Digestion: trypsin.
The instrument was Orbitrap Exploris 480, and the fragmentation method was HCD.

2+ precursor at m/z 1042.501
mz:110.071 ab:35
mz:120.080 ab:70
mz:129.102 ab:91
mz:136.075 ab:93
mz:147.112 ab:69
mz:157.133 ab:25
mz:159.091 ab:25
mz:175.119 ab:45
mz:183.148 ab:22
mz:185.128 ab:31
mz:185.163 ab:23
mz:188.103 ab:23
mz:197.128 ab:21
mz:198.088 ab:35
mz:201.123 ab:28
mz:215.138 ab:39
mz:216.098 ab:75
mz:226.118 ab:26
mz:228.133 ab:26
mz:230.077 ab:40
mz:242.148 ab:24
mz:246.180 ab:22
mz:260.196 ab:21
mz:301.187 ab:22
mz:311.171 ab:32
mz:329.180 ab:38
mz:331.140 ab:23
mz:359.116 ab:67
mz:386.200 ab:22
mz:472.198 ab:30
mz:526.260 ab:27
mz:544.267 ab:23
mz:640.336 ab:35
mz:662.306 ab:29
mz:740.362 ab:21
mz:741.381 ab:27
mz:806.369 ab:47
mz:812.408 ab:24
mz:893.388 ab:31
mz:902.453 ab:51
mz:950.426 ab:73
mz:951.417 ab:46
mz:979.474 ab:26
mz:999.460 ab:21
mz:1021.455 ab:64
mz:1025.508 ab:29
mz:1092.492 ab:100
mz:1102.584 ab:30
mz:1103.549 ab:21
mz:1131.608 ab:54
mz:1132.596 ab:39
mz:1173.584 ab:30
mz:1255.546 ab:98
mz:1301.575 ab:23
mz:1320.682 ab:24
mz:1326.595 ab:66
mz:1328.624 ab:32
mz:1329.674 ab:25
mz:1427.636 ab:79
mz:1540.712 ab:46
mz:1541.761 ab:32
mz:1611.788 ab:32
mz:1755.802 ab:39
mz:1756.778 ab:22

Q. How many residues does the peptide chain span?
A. Its length is 21 residues.

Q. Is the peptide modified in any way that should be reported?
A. The answer is no.

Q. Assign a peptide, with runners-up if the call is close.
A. NTLGSALTAYAAGSGSWDDVK [0.99]

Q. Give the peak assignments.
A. y1 (147.112), y2 (246.180), y5 (662.306), y7 (806.369), y8 (893.388), y9 (950.426), y10 (1021.455), y11 (1092.492), y12 (1255.546), y13 (1326.595), y14 (1427.636), y15 (1540.712), y16 (1611.788), y18 (1755.802), b2 (216.098), b3 (329.180), b4 (386.200), b6 (544.267), y1-18 (129.102), b2-18 (198.088), b3-18 (311.171), b6-18 (526.260), b7-17 (640.336), b8-17 (741.381), b9-17 (812.408), b13-18 (1173.584), a2 (188.103), a3 (301.187), AL-28 internal (157.133), AL internal (185.128), TL-18 internal (197.128), TL internal (215.138), GSW internal (331.140), imm. Y (136.075), imm. W (159.091)

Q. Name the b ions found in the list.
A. b2, b3, b4 and b6.

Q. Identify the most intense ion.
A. The identity of the m/z 1092.492 peak is y11: the last 11 residues (AAGSGSWDDVK), charge 1+.

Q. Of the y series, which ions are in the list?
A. y1, y2, y5, y7, y8, y9, y10, y11, y12, y13, y14, y15, y16 and y18.

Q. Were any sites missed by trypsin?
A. Missed cleavages: none.